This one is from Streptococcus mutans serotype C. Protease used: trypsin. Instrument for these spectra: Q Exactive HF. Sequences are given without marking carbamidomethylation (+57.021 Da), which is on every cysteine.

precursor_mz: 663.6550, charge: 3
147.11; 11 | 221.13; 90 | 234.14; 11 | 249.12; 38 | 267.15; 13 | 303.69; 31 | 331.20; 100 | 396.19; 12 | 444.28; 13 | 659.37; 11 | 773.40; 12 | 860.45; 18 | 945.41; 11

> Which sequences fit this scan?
{"TFFFDETGALSNNTLPSK": "confident"}

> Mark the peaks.
147.11 → y1
234.14 → y2
331.20 → y3
444.28 → y4
659.37 → y6
773.40 → y7
860.45 → y8
249.12 → b2
396.19 → b3
945.41 → b8
221.13 → a2

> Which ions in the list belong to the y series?
y1, y2, y3, y4, y6, y7 and y8.

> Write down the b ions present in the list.
b2, b3 and b8.

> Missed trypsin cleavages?
There are none.

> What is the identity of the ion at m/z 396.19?
m/z: 396.19 | Ion: b3 | Description: the first 3 residues (TFF), charge 1+